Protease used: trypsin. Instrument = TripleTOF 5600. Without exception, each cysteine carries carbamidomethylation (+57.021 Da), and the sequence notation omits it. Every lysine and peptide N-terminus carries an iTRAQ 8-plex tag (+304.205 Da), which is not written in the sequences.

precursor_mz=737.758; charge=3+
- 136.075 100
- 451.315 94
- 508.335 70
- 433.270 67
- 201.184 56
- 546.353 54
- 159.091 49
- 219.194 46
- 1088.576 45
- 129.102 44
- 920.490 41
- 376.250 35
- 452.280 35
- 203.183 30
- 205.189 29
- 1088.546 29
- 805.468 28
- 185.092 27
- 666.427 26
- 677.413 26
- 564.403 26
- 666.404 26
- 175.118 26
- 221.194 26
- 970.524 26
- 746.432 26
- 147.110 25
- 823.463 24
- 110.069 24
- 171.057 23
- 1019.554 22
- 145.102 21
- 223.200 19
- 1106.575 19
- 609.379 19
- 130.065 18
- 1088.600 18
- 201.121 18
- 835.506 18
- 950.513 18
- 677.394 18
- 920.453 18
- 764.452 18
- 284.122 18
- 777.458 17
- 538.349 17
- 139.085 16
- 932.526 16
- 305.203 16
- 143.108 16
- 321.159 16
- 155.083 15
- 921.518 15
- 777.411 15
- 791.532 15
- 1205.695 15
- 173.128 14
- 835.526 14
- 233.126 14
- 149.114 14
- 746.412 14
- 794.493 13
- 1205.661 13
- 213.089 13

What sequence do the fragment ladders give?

The neutral mass is 2210.252 Da for the 3+ precursor at m/z 737.758.

Start at 19.018 (water plus a proton) and follow the y series from the C-terminus:
y1 451.315: +432.297 = K(+304.21)
y2 508.335: +57.020 = G
y3 609.379: +101.044 = T
y4 666.404: +57.025 = G
Spacing between the final y ion and MH+: 1544.86 = a gap of unknown composition

Start at 1.007 (a proton) and follow the b series from the N-terminus:
b1 433.270: +432.263 = Q with the terminal +304.21
b2 546.353: +113.083 = L/I
b3 677.394: +131.041 = M
b4 805.468: +128.074 = Q
b5 920.490: +115.022 = D
b6 1019.554: +99.064 = V
b7 1106.575: +87.021 = S
b8 1205.661: +99.086 = V

The complement of y 666.404 lies 340.20 from b 1205.661: a gap of unknown composition

These singly charged ions give only part of the sequence: QLMQDVSV[gap 340.20]GTGK. Each L may be isoleucine.

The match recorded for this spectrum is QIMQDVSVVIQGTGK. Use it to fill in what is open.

The gap of 340.20 is VIQ, calculated 340.211.
Total: 2210.255 Da calculated, 2210.252 Da from the precursor.

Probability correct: 99%
Peak annotations: 305.203 -> y3^2, 433.270 -> b1, 451.315 -> y1, 508.335 -> y2, 546.353 -> b2, 609.379 -> y3, 666.404 -> y4, 677.394 -> b3, 777.458 -> a4, 805.468 -> b4, 920.490 -> b5, 1019.554 -> b6, 1088.576 -> b7-18, 1106.575 -> b7, 1205.661 -> b8